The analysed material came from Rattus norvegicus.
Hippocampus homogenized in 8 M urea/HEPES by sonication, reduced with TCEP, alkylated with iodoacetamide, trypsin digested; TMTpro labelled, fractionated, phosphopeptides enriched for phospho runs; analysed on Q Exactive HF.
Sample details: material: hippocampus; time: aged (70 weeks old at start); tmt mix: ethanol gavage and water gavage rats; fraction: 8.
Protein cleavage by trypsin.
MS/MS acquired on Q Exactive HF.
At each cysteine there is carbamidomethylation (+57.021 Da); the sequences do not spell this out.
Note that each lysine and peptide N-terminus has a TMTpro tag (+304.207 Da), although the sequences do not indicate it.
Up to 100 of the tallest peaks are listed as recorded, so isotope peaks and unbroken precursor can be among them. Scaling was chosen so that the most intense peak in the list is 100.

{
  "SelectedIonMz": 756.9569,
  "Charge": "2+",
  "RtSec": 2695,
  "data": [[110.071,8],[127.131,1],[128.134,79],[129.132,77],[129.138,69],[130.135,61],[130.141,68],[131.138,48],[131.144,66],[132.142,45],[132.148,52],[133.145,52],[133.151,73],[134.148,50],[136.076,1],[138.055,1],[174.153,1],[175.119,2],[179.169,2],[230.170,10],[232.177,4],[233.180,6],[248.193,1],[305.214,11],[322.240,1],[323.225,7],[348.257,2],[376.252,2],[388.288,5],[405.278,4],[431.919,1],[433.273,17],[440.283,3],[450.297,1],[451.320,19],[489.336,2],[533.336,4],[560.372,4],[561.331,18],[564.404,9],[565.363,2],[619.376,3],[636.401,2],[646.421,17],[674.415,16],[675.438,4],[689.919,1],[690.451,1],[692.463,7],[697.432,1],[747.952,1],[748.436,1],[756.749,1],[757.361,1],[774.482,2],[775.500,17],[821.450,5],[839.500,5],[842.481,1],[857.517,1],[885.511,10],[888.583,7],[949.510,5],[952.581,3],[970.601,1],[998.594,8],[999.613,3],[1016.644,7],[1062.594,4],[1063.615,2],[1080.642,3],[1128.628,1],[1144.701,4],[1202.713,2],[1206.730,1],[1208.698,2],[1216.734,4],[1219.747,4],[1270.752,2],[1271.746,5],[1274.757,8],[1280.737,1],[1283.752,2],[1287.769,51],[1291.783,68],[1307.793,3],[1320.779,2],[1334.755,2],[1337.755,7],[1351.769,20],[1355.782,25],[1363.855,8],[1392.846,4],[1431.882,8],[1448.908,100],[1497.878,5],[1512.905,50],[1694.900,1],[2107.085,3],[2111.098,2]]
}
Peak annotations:
* 127.131 = tag reporter
* 128.134 = tag reporter
* 129.132 = tag reporter
* 129.138 = tag reporter
* 130.135 = tag reporter
* 130.141 = tag reporter
* 131.138 = tag reporter
* 131.144 = tag reporter
* 132.142 = tag reporter
* 132.148 = tag reporter
* 133.145 = tag reporter
* 133.151 = tag reporter
* 134.148 = tag reporter
* 305.214 = intact tag
* 405.278 = a1
* 433.273 = b1
* 451.320 = y1
* 533.336 = a2
* 561.331 = b2
* 564.404 = y2
* 646.421 = a3
* 674.415 = b3
* 675.438 = y3-NH3
* 692.463 = y3
* 747.952 = p-H2O²⁺
* 748.436 = p-NH3²⁺
* 775.500 = y4-CH4SO
* 821.450 = b4
* 839.500 = y4
* 885.511 = b5-CH4SO
* 888.583 = y5-CH4SO
* 949.510 = b5
* 952.581 = y5
* 998.594 = b6-CH4SO
* 1016.644 = y6-CH4SO
* 1062.594 = b6
* 1063.615 = y6-NH3
* 1080.642 = y6
* 1512.905 = p
Best candidate: QQIM(ox)QLK (secure, 99%)
Modifications: oxidation on M4 | Chemical formula: C54[13C]14H119N13[15N]4O18S | Calculated mass: 1511.8991 Da | Mass error: +0.1 ppm | Bonds covered: 6 of 6 | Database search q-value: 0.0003 | Source protein: Glypican-1 (Gpc1, P35053) | Position in protein: 455-461